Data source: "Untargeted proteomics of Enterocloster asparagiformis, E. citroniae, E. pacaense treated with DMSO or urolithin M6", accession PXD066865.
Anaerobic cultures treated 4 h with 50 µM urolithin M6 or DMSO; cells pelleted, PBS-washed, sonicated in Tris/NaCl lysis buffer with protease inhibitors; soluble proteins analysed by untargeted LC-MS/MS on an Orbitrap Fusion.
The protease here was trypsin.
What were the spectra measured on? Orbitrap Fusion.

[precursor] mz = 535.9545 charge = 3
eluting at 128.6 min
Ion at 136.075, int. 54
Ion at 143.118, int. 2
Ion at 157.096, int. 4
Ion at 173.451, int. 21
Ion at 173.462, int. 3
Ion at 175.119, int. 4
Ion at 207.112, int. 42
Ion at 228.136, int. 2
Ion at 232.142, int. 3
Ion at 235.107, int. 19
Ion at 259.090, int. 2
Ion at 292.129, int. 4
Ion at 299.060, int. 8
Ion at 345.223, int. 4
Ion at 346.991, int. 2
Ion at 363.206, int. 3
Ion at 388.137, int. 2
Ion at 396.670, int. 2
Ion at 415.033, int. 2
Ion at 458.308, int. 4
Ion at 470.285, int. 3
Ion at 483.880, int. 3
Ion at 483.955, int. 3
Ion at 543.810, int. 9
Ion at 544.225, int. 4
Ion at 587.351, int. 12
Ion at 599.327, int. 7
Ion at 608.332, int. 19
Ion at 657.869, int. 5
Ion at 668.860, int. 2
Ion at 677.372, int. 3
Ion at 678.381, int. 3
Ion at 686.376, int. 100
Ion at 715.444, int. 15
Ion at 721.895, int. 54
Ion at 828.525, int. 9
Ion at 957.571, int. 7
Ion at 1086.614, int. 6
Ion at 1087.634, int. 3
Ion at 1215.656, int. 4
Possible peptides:
1. YAGVEEEIKELLGR, probability 0.99
Elemental formula: C71H116N18O24 | Theoretical neutral mass: 1604.8410 Da | Error: +0.4 ppm | Intensity explained: 87% | Backbone bonds with an ion: 13 of 13 | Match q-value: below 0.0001 | From protein: Cyclodeaminase/cyclohydrolase family protein (WMQ36_02340, A0ABV1D083) | Precursor neutral mass: 1604.842 Da
Ion assignments: y1 175.12; y2 232.14; y3 345.22; y4 458.31; y5 587.35; y6 715.44; y7 828.53; y8 957.57; y9 1086.61; y9++ 543.81; y10 1215.66; y10++ 608.33; y11++ 657.87; y12++ 686.38; y13++ 721.90; b2 235.11; b3 292.13; y8-H2O++ 470.29; y10-H2O++ 599.33; y12-H2O++ 677.37; a2 207.11; int(GV) 157.10; int(AGV) 228.14; int(EE) 259.09; int(EEE) 388.14; immonium Y 136.08